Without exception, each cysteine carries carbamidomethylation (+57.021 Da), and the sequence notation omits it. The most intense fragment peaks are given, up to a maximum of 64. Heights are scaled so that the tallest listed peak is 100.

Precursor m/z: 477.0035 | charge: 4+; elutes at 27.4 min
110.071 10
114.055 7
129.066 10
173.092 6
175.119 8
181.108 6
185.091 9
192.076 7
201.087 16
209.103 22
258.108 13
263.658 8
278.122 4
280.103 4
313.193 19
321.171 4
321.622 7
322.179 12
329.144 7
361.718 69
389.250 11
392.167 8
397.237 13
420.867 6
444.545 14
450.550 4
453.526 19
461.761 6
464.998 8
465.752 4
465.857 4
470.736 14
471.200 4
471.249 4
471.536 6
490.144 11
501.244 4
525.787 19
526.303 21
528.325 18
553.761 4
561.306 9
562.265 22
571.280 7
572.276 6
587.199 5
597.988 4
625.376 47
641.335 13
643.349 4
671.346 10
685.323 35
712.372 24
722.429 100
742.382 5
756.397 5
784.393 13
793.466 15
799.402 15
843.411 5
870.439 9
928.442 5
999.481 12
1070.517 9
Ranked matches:
  (ac)-AAETRNVAGAEAPPPQKR (prob. 0.99)
Modifications: acetylation on the N-terminus | Calculated mass: 1903.9864 Da | Precursor error: -0.8 ppm | Source protein: tRNA (guanine-N(7)-)-methyltransferase (METTL1, Q9UBP6) | Residues: 2-19 | Taxon: Homo sapiens
Fragment assignments:
110.071 10 unassigned
114.055 7 b1
129.066 10 int(AG)
173.092 6 int(AE-CO)
175.119 8 y1
181.108 6 unassigned
185.091 9 b2
192.076 7 unassigned
201.087 16 int(AE)
209.103 22 unassigned
258.108 13 int(GAE)
263.658 8 unassigned
278.122 4 unassigned
280.103 4 unassigned
313.193 19 y5++
321.171 4 unassigned
321.622 7 unassigned
322.179 12 unassigned
329.144 7 int(AGAE)
361.718 69 y6++
389.250 11 unassigned
392.167 8 unassigned
397.237 13 y7++
420.867 6 unassigned
444.545 14 unassigned
450.550 4 unassigned
453.526 19 unassigned
461.761 6 y8++
464.998 8 unassigned
465.752 4 unassigned
465.857 4 unassigned
470.736 14 unassigned
471.200 4 unassigned
471.249 4 unassigned
471.536 6 unassigned
490.144 11 unassigned
501.244 4 int(ETRN)
525.787 19 y10++
526.303 21 unassigned
528.325 18 y4
553.761 4 unassigned
561.306 9 y11++
562.265 22 unassigned
571.280 7 b5
572.276 6 unassigned
587.199 5 unassigned
597.988 4 y17+++
625.376 47 y5
641.335 13 unassigned
643.349 4 unassigned
671.346 10 unassigned
685.323 35 b6
712.372 24 unassigned
722.429 100 y6
742.382 5 unassigned
756.397 5 a7
784.393 13 b7
793.466 15 y7
799.402 15 unassigned
843.411 5 unassigned
870.439 9 unassigned
928.442 5 unassigned
999.481 12 unassigned
1070.517 9 unassigned

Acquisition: The analysed material came from Homo sapiens. Proteolysis was carried out with trypsin. Fragmentation = HCD.